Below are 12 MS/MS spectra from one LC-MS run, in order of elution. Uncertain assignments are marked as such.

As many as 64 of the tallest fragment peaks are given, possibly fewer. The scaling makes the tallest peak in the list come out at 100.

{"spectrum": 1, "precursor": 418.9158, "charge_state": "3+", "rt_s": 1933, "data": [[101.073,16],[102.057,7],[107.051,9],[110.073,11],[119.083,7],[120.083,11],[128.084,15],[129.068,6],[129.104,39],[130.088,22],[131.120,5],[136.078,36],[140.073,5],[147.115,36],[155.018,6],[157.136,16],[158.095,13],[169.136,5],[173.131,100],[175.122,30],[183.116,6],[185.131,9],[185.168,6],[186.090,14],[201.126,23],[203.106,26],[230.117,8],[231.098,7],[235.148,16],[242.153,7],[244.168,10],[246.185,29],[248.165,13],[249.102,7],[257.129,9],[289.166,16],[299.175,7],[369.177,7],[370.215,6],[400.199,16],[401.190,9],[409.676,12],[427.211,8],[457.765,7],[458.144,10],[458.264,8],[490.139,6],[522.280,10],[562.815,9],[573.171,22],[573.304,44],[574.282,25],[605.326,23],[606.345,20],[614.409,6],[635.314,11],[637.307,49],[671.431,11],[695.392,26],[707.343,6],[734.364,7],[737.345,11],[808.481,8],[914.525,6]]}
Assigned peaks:
y1 175.12
y5 614.41
y6 671.43
y8 914.53
y8^2+ 457.77
b2 242.15
y1-NH3 158.10
y10-NH3^2+ 562.82
imm. Q 101.07
imm. E 102.06
Peptide: IQVNEGPTLKR
Certainty: 0.80
Other contenders: anything else 0.20
Measured neutral mass: 1253.726 Da

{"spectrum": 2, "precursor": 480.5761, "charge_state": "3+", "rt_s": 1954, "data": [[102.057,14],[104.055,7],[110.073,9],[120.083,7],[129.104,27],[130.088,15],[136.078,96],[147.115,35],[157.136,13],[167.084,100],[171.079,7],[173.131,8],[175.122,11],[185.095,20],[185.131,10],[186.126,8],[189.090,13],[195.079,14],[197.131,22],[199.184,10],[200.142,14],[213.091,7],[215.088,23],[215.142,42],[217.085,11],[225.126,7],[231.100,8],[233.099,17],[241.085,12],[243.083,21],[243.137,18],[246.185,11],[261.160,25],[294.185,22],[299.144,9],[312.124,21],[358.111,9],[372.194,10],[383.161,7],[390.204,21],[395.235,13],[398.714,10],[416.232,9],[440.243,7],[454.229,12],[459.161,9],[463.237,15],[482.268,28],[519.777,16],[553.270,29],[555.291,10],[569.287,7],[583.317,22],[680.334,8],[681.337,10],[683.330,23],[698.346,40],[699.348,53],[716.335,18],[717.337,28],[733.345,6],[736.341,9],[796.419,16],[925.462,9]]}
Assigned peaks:
y1 175.12
y3 440.24
y4 569.29
y5 683.33
y6 796.42
y6^2+ 398.71
y7 925.46
y7^2+ 463.24
y8^2+ 519.78
y9^2+ 555.29
y7-H2O^2+ 454.23
b2-H2O 241.09
b3-H2O 312.12
b4-H2O 383.16
a1 102.06
a2 231.10
imm. H 110.07
Peptide: EEAALEINEQHR at M+1
Certainty: 0.99
Explained intensity: 18% | Cleavages seen: 8 of 11 | Measured neutral mass: 1438.706 Da (M+1 peak)

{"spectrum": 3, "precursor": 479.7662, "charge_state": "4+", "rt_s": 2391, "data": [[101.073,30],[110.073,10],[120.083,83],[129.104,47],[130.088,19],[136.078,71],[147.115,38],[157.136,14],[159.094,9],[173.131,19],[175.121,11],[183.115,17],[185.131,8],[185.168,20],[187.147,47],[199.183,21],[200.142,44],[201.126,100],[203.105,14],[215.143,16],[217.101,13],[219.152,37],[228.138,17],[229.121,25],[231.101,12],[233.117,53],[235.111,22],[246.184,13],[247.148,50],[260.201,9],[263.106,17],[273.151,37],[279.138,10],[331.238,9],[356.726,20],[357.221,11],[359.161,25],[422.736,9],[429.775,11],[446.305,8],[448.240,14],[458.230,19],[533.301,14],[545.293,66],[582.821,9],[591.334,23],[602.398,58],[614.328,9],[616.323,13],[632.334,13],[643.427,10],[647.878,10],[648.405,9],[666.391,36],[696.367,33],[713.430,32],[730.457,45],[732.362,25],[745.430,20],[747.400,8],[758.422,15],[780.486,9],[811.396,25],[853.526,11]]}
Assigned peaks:
y1 147.12
y6 643.43
y7 780.49
y10^2+ 591.33
y11^2+ 647.88
b2 231.10
b3 359.16
b4 458.23
y1-H2O 129.10
y1-NH3 130.09
y10-NH3^2+ 582.82
a2 203.11
imm. Q 101.07
imm. H 110.07
imm. Y 136.08
imm. W 159.09
Peptide: TEQVYINTWHGTPLKK at M+1
Certainty: 0.95
Explained intensity: 23% | Cleavages seen: 8 of 15 | Measured neutral mass: 1915.036 Da (M+1 peak)

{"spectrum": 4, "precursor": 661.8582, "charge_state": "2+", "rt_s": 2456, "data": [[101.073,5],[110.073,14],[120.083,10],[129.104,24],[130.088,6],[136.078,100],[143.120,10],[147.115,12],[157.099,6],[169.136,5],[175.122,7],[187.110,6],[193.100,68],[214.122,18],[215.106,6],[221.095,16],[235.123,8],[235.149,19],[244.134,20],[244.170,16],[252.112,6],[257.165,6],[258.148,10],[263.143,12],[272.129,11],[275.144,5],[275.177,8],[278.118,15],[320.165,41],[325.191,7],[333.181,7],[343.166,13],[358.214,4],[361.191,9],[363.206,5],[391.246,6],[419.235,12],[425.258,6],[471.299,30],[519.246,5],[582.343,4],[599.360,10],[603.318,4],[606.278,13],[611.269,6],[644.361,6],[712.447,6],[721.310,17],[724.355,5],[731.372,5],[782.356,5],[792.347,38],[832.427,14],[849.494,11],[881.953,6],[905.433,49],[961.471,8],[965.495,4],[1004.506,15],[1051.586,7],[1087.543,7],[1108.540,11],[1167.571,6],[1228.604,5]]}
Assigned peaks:
y1 147.12
y2 244.17
y3 358.21
y6 599.36
y7 712.45
y8^2+ 425.26
y10 1051.59
b2 272.13
b3 343.17
b5 611.27
b6 724.36
b9 965.50
y1-H2O 129.10
y1-NH3 130.09
a2 244.13
imm. H 110.07
Peptide: [Carbamidomethyl]-DVAMHIAAVNPK
Certainty: 0.55
Other contenders: D[Carbamidomethyl]VAMHIAAVNPK 0.10; anything else 0.35
These differ only in where the modification sits.
Measured neutral mass: 1321.702 Da

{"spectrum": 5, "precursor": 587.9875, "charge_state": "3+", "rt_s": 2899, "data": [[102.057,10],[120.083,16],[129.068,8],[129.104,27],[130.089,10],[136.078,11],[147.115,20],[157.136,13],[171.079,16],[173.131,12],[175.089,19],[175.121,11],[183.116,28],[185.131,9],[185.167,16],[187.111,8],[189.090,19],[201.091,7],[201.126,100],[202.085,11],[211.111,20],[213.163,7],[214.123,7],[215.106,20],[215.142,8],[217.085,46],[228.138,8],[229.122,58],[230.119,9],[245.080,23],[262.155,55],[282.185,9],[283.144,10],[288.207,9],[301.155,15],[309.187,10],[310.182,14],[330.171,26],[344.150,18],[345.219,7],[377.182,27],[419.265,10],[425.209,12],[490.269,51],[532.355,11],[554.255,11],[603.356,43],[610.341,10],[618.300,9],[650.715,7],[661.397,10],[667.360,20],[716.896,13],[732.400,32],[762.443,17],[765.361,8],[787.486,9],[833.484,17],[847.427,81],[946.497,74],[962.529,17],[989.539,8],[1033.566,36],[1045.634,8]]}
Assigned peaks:
y1 147.12
y3 419.27
y4 532.36
y5 661.40
y6 762.44
y7 833.48
y8 962.53
y9 1033.57
y11^2+ 610.34
y12^2+ 667.36
y13^2+ 716.90
b2 217.09
b3 330.17
y1-H2O 129.10
y1-NH3 130.09
a2 189.09
internal VNS-H2O 283.14
internal VNS 301.16
imm. E 102.06
Peptide: TDLVNSVAEATELSK[Carbamidomethyl]K
Certainty: 0.75
Other contenders: anything else 0.25
Measured neutral mass: 1760.941 Da

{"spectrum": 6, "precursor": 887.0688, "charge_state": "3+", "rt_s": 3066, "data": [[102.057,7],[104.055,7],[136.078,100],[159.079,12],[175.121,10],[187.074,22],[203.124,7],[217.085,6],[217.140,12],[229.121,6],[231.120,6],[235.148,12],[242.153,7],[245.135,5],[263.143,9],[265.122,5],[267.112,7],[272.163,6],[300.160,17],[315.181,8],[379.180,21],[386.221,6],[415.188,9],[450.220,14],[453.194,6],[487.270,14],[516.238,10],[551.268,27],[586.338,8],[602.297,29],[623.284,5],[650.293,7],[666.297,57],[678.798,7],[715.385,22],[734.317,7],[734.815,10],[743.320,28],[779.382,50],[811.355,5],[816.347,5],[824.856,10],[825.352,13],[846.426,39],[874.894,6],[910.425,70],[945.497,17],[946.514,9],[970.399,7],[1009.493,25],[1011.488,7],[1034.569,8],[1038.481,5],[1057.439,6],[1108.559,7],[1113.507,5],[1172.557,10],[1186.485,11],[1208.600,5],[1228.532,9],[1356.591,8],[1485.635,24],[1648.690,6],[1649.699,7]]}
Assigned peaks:
y1 175.12
y3 379.18
y4 450.22
y5 551.27
y6 666.30
y7 779.38
y8 910.43
y9 1009.49
y10 1172.56
b2 187.07
b3 300.16
b4 415.19
b5 516.24
b10 1113.51
b11 1228.53
b12 1356.59
b12^2+ 678.80
b13 1485.64
b13^2+ 743.32
b14 1648.69
b14^2+ 824.86
y3-CH4SO 315.18
y4-CH4SO 386.22
y5-CH4SO 487.27
y6-CH4SO 602.30
y7-CH4SO 715.39
y8-CH4SO 846.43
y9-CH4SO 945.50
y10-CH4SO 1108.56
b13-H2O^2+ 734.32
b14-NH3^2+ 816.35
a2 159.08
a3 272.16
internal VM-CO 203.12
internal DT 217.09
internal MI-CO 217.14
internal ID 229.12
internal VM 231.12
internal YV-CO 235.15
internal MI 245.14
internal YV 263.14
imm. E 102.06
imm. M 104.06
imm. Y 136.08
b13-H2O^2+ isotope 734.82
b14^2+ isotope 825.35
b14 isotope 1649.70
Peptide: DAIDTPHTFDDQEYVMIDTAGM[Oxidation]R at M+2
Certainty: 0.99
Explained intensity: 88% | Cleavages seen: 16 of 22 | Measured neutral mass: 2658.185 Da (M+2 peak)

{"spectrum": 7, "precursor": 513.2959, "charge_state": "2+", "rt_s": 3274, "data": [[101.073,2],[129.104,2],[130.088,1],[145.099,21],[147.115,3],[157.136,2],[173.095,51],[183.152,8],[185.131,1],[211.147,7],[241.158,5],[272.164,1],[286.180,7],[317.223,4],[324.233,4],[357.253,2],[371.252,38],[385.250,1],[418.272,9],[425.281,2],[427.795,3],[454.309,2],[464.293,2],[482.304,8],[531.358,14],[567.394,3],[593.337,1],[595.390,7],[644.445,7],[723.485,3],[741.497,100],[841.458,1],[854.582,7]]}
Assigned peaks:
y1 147.12
y5 593.34
y7 841.46
b2 185.13
b3 286.18
y1-H2O 129.10
y1-NH3 130.09
a2 157.14
Peptide: LATFGLFEK
Certainty: 0.60
Other contenders: anything else 0.40
Measured neutral mass: 1024.577 Da

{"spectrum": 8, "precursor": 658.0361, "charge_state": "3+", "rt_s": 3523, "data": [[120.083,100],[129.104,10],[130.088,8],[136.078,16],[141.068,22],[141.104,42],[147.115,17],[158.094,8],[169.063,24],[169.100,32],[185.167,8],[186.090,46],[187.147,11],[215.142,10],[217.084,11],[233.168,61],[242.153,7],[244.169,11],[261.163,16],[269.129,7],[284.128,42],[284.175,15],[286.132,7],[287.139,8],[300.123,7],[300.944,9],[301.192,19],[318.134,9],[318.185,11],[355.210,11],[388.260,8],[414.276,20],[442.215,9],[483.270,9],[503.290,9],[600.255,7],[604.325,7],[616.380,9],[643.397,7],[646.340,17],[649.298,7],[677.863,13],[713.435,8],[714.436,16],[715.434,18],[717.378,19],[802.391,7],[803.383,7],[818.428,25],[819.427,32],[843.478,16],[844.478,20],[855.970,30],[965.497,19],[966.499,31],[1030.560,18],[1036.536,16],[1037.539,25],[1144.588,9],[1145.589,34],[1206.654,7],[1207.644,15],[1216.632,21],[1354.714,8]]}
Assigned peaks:
y1 147.12
y3 388.26
y4 503.29
y5 616.38
y14^2+ 855.97
b2 261.16
y1-H2O 129.10
y1-NH3 130.09
a2 233.17
imm. F 120.08
imm. Y 136.08
Peptide: FIFTERN[Deamidated]GIYIIDLQK at M+1
Certainty: 0.75
Other contenders: anything else 0.25
Measured neutral mass: 1971.086 Da (M+1 peak)

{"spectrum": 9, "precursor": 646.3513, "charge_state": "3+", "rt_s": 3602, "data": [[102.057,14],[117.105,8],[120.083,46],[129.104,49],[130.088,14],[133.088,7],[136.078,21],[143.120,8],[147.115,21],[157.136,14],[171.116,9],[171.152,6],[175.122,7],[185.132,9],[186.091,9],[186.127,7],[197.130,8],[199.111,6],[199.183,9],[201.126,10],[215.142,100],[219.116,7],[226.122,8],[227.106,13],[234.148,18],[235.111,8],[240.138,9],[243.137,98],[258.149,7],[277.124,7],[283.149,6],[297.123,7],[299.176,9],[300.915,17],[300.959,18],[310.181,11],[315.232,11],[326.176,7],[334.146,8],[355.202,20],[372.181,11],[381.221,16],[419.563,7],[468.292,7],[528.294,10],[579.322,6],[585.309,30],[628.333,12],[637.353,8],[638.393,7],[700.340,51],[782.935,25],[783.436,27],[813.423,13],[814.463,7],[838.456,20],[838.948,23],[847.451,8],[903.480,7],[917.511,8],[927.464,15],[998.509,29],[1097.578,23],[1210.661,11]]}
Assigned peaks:
y1 147.12
y2 234.15
y3 381.22
y4 528.29
y5 585.31
y6 700.34
y7 813.42
y8 927.46
y9 998.51
y10 1097.58
y11 1210.66
y14^2+ 782.94
y15^2+ 847.45
b2 243.14
b3 372.18
y1-H2O 129.10
y1-NH3 130.09
y15-H2O^2+ 838.46
y15-NH3^2+ 838.95
a2 215.14
internal VA-CO 143.12
internal VA 171.12
internal AN 186.09
internal EP-CO 199.11
internal EP 227.11
internal FS 235.11
internal EK-H2O 240.14
internal EK 258.15
internal ANI 299.18
internal PEK 355.20
internal PEKI 468.29
internal PEKIVA 638.39
imm. E 102.06
imm. F 120.08
y14^2+ isotope 783.44
Peptide: LEEPEKIVANIDGFFSK at M+1
Certainty: 0.99
Explained intensity: 75% | Cleavages seen: 13 of 16 | Measured neutral mass: 1936.032 Da (M+1 peak)

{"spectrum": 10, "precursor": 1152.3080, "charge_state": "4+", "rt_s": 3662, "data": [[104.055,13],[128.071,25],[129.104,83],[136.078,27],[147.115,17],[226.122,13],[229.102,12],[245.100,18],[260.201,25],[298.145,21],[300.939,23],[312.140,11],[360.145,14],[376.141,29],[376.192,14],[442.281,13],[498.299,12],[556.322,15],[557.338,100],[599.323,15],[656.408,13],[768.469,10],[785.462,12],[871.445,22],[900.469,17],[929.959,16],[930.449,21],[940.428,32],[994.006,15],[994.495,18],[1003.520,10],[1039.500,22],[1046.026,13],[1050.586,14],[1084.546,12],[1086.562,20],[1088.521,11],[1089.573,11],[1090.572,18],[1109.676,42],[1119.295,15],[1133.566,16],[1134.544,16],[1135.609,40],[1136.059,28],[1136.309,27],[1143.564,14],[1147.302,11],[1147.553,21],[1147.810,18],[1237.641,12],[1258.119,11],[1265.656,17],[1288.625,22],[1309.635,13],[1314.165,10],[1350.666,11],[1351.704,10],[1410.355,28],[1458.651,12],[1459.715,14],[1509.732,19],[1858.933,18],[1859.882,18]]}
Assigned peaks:
y1 147.12
y2 260.20
y5 557.34
y6 656.41
y9 1086.56
y11 1288.63
y17^2+ 929.96
y18^2+ 994.01
b2 229.10
b3 376.14
b13 1458.65
y1-H2O 129.10
b3-CH4SO 312.14
p-NH3^4+ 1147.30
internal PAE 298.15
imm. M 104.06
imm. Y 136.08
p-NH3^4+ isotope 1147.55
p-NH3^4+ 2nd isotope 1147.81
Peptide: MPM[Oxidation]PQWGGDLSELKFEDITYYVKPSEGTVSDWDEVPAEIK at M+3
Certainty: 0.40
Other contenders: M[Oxidation]PMPQWGGDLSELKFEDITYYVKPSEGTVSDWDEVPAEIK at M+3 0.25; MPMPQW[Oxidation]GGDLSELKFEDITYYVKPSEGTVSDWDEVPAEIK at M+3 0.10; M[Oxidation]PMPQ[Deamidated]WGGDLSELKFEDITYYVKPSEGTVSDWDEVPAEIK at M+2 0.10
Measured neutral mass: 4605.203 Da (M+3 peak)

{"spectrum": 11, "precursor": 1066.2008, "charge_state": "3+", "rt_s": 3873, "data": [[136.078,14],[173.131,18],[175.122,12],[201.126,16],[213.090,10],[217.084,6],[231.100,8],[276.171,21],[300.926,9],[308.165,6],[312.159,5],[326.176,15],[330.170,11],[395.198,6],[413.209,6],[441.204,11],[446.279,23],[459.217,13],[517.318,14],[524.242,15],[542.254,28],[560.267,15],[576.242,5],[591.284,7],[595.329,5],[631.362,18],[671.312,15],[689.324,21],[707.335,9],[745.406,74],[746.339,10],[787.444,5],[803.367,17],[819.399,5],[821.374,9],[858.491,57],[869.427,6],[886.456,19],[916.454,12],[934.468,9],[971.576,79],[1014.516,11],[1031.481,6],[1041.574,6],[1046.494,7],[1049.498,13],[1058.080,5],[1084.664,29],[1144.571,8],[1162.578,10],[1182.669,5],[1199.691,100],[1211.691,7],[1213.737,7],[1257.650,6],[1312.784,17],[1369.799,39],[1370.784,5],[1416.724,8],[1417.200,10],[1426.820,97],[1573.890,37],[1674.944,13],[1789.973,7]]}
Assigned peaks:
y1 175.12
y7 886.46
y8 1014.52
b2 201.13
y7-NH3 869.43
a2 173.13
imm. Y 136.08
Peptide: TVYPLYSLIAHEEYEEMLQGYLQSYR at M+1
Certainty: 0.35
Other contenders: anything else 0.65
Measured neutral mass: 3195.581 Da (M+1 peak)

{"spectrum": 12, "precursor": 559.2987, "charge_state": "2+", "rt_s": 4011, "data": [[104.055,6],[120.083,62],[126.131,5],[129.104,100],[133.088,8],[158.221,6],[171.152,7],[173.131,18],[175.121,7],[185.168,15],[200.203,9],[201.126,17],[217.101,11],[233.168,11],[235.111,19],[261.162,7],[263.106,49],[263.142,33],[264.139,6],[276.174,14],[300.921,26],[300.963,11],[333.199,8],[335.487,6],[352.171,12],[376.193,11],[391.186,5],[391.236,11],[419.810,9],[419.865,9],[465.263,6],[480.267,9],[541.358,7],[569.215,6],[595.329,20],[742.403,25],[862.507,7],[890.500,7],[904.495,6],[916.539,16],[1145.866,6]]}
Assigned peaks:
y2 263.14
y3 391.24
y5 595.33
y6 742.40
b2 263.11
b3 376.19
a2 235.11
internal GFK 333.20
internal FGF 352.17
internal FGFK 480.27
imm. F 120.08
Peptide: FDIFGFKPF
Certainty: 0.99
Error: +16.5 ppm | Explained intensity: 41% | Cleavages seen: 5 of 8 | Measured neutral mass: 1116.583 Da | Peptide ends: one end was not made by the enzyme

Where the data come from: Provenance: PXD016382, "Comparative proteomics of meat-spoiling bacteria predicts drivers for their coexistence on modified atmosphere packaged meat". Experimental condition: material: bacterial cells; medium: meat simulation medium; time: exponential growth phase. Proteolysis was carried out with trypsin. Fragmentation: HCD; instrument: Q Exactive HF-X.